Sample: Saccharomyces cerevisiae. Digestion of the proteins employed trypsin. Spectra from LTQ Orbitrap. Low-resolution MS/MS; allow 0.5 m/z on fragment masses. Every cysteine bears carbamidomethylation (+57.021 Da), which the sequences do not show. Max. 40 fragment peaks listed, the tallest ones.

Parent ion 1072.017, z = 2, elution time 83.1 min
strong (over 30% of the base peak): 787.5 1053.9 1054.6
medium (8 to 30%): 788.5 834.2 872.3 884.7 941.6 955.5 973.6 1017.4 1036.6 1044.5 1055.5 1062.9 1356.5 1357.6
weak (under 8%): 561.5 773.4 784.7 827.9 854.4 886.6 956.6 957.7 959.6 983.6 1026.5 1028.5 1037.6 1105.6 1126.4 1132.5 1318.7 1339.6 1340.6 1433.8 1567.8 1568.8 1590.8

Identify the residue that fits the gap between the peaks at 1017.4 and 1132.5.
A difference of 115.1 is observed; it matches aspartate (D), residue mass 115.0.

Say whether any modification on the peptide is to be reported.
No, none to report.

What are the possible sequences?
NFINSPNSHDMVPEIVSSR (99%)

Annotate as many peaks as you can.
561.5,y5
886.6,y8
1017.4,y9
1132.5,y10
1567.8,y14
784.7,y14++
827.9,y15++
884.7,y16++
1126.4,b10
983.6,a9
787.5,y7 or b7
941.6,y17++ or b17++
1356.5,b12 or y12
1062.9,parent-H2O++
1568.8,y14 iso1

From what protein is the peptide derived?
Bud site selection protein 7 (BUD7, Q08754), residues 648 to 666.

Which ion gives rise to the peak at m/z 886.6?
The peak at m/z 886.6 is assigned to y8, which represents the last 8 residues (VPEIVSSR), charge 1+.

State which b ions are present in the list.
b10.

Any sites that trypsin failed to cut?
No missed cleavages.